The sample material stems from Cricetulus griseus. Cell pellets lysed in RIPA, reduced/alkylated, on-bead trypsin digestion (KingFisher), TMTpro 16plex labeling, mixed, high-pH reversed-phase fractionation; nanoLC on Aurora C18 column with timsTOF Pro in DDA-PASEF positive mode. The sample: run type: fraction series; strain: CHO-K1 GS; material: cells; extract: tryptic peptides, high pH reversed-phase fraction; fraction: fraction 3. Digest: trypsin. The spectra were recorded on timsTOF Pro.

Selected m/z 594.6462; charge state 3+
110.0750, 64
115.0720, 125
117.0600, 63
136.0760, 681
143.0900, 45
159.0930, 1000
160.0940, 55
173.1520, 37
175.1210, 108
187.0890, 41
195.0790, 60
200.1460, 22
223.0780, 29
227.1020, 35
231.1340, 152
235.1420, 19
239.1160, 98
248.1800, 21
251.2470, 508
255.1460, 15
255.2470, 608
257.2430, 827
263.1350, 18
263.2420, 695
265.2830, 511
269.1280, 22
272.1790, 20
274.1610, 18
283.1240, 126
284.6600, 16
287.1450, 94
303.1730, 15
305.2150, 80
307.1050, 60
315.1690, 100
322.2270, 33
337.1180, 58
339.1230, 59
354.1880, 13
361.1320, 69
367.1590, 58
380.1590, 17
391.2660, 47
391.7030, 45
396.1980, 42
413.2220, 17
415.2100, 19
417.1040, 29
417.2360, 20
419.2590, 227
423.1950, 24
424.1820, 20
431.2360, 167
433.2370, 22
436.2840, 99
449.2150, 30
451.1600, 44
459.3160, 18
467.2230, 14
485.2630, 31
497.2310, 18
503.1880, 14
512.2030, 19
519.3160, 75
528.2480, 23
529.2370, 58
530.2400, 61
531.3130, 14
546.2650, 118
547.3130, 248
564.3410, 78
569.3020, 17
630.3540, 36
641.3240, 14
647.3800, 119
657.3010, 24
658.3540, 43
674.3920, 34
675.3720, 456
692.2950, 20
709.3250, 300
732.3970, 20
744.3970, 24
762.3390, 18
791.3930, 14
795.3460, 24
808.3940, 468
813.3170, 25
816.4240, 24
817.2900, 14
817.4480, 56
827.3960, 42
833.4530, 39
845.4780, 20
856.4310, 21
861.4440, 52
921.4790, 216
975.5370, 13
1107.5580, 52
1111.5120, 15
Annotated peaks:
- immonium Y, 136.08
- immonium W, 159.09
- y1, 175.12
- y2, 303.17
- intact tag, 305.22
- a1, 391.27
- y3-18, 413.22
- b1, 419.26
- y3, 431.24
- a2, 519.32
- y4-18, 528.25
- y4-17, 529.24
- y4, 546.27
- b2, 547.31
- a3, 647.38
- b3-17, 658.35
- b3, 675.37
- y5-17, 692.30
- y5, 709.33
- y6, 808.39
- a4, 833.45
- b4, 861.44
- y7, 921.48
- y8, 1107.56
Likeliest peptide: [TMTpro]-NQQWLVYDQQR
Probability correct: 0.99
Modified residues: a TMTpro tag on the N-terminus | Molecular formula: C73[13C]7H121N21[15N]2O23 | Theoretical neutral mass: 1780.9181 Da | Share of listed intensity explained: 44% | Bonds covered: 10 of 10 | Order not fixed by the main ion series: none